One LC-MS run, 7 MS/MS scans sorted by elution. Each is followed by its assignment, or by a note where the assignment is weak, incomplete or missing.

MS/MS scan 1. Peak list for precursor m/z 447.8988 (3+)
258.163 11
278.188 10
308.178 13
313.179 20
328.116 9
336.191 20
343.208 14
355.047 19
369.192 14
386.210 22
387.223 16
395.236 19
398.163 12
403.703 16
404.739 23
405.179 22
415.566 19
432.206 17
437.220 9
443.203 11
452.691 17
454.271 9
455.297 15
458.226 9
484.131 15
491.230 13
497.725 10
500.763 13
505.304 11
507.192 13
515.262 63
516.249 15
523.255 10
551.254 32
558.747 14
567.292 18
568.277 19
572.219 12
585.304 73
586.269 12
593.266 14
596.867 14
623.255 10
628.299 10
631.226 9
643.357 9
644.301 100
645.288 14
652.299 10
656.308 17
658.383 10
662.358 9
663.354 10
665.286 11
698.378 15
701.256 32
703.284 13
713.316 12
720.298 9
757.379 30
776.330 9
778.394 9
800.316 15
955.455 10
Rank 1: KAQQELEEQT(-h2o)R
Match probability: 35%
Alternatives: another sequence or form (65%)
Marked peaks:
386.210 → y3
515.262 → y4
644.301 → y5
757.379 → y6
585.304 → b5
698.378 → b6
369.192 → y3-NH3
567.292 → b5-H2O
568.277 → b5-NH3

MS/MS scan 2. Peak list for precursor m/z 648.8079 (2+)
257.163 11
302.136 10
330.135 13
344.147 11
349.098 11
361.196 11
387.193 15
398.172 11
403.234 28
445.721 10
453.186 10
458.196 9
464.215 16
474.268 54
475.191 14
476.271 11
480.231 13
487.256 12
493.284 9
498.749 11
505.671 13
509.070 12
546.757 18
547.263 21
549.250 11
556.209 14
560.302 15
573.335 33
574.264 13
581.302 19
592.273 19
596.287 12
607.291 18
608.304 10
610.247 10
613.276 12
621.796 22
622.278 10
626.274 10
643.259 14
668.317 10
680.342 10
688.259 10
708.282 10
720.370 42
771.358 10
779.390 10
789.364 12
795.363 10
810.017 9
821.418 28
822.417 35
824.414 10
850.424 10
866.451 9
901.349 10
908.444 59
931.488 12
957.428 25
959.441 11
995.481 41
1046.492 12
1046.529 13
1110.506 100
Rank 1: SVN(deam)SSTM(ox)VAQQK
Match probability: 99%
Mods: deamidation on N3 and oxidation on M7
Marked peaks:
403.234 → y3
474.268 → y4
573.335 → y5
720.370 → y6
821.418 → y7
908.444 → y8
995.481 → y9
1110.506 → y10
302.136 → b3
445.721 → y8-H2O++
931.488 → y9-CH4SO
546.757 → y10-H2O++
596.287 → y11-H2O++
547.263 → y10-H2O++ isotope

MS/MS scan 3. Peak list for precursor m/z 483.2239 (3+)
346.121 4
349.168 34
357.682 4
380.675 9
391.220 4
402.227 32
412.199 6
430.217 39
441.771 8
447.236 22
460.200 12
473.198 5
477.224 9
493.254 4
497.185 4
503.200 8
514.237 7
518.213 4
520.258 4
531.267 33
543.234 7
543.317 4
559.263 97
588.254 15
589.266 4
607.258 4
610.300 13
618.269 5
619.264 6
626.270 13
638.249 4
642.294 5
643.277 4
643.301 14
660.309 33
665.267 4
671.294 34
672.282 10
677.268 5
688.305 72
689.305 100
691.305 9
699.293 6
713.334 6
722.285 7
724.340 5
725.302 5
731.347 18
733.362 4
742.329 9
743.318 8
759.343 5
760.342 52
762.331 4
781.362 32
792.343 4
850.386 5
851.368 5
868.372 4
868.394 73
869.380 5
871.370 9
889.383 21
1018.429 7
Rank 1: RSWEEAET(-h2o)QC(pam)R
Match probability: 85%
Alternatives: another sequence or form (15%)
Mods: dehydration on T8 and propionamide on C10
Marked peaks:
349.168 → y2
477.224 → y3
689.305 → y5
760.342 → y6
380.675 → y6++
889.383 → y7
1018.429 → y8
430.217 → b3
559.263 → b4
688.305 → b5
759.343 → b6
460.200 → y3-NH3
543.234 → y4-NH3
671.294 → y5-H2O
672.282 → y5-NH3
743.318 → y6-NH3
402.227 → a3
531.267 → a4
660.309 → a5
731.347 → a6

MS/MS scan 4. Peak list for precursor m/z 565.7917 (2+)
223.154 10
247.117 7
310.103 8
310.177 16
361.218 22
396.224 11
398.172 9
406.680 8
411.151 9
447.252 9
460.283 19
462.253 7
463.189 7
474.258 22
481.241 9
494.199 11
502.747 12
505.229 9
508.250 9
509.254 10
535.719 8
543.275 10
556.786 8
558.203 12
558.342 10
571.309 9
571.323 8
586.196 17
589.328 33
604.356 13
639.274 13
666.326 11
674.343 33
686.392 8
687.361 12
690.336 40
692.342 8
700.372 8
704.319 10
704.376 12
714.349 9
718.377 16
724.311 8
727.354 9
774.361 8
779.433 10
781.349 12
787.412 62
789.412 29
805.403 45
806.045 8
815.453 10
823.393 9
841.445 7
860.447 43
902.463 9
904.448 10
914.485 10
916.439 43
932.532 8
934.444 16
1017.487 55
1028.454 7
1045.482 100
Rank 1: IT(-h2o)ESEEVVSR
Match probability: 80%
Alternatives: ITE(-h2o)SEEVVSR (10%)
The doubt is over which residue is modified.
Marked peaks (best match):
361.218 → y3
460.283 → y4
589.328 → y5
718.377 → y6
805.403 → y7
934.444 → y8
1017.487 → y9
509.254 → y9++
571.323 → y5-H2O
700.372 → y6-H2O
916.439 → y8-H2O
556.786 → prec-H2O++

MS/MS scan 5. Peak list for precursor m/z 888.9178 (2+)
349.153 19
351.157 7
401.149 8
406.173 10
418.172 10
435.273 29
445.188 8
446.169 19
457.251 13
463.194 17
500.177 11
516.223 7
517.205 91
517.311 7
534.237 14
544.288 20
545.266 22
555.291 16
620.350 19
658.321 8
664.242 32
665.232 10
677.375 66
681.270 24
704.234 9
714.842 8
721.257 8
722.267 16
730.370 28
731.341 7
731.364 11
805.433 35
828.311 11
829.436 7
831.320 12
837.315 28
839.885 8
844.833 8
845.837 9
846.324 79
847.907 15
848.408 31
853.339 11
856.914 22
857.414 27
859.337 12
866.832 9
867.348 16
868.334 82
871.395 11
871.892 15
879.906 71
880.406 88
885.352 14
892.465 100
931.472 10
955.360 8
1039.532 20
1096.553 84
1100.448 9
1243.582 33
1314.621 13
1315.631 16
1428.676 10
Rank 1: QGYNAM(ox)GFSQGGQFLR
Match probability: 99%
Mods: oxidation on M6; Specificity: one end was not made by the enzyme
Marked peaks:
435.273 → y3
620.350 → y5
677.375 → y6
805.433 → y7
892.465 → y8
1039.532 → y9
1096.553 → y10
1243.582 → y11
1314.621 → y12
1428.676 → y13
714.842 → y13++
349.153 → b3
463.194 → b4
534.237 → b5
681.270 → b6
885.352 → b8
1100.448 → b10
445.188 → b4-H2O
446.169 → b4-NH3
516.223 → b5-H2O
517.205 → b5-NH3
664.242 → b6-NH3
721.257 → b7-NH3
867.348 → b8-H2O
868.334 → b8-NH3
955.360 → b9-NH3
856.914 → prec-CH4SO++
879.906 → prec-H2O++
880.406 → prec-NH3++
406.173 → internal GYNA
857.414 → prec-CH4SO++ isotope
1315.631 → y12 isotope

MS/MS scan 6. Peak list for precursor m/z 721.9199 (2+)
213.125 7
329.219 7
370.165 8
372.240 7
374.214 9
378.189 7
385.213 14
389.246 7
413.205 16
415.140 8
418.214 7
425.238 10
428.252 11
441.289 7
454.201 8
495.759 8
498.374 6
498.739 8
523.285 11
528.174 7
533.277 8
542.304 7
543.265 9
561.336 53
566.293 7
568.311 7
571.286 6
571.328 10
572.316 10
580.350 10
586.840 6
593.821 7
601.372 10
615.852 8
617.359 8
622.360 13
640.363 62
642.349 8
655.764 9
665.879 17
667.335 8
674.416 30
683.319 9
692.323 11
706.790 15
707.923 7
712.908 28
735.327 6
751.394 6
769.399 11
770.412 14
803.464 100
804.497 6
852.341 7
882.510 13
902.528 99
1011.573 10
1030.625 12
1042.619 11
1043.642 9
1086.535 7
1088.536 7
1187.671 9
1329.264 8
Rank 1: none found

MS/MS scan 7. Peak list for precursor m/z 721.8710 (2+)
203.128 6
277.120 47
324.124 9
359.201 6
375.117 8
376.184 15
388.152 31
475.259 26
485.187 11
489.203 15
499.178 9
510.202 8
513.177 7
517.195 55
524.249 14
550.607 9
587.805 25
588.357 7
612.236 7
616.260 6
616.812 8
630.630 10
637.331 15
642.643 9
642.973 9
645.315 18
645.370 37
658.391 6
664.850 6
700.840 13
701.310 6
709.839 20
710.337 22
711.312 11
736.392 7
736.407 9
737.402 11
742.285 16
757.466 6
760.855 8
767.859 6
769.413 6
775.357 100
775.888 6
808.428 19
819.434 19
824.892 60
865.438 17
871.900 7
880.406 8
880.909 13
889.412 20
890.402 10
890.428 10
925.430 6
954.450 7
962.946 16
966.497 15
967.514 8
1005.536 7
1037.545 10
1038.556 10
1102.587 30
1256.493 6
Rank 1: NPEPSVAFELPSR
Match probability: 70%
Alternatives: another sequence or form (30%)
Marked peaks:
359.201 → y3
819.434 → y7
1005.536 → y9
1102.587 → y10
664.850 → y12++

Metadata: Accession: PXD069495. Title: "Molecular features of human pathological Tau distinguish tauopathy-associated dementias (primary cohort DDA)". Material from Homo sapiens was analysed. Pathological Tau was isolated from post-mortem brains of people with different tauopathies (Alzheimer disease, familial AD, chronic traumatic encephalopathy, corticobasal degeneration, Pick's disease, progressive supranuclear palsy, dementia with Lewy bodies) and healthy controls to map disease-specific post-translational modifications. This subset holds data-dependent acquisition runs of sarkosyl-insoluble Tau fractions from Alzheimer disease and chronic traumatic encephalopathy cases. Cortex homogenised, sarkosyl-insoluble fraction isolated by ultracentrifugation, FASP trypsin digestion with acrylamide alkylation, C18 desalting; nanoElute C18 90 min gradient on timsTOF Pro in DDA-PASEF mode. Sample details: material: cerebral cortex; clinical group: Alzheimer disease; extract: sarkosyl-insoluble fraction. The digesting enzyme was trypsin. The peptides were measured on timsTOF Pro.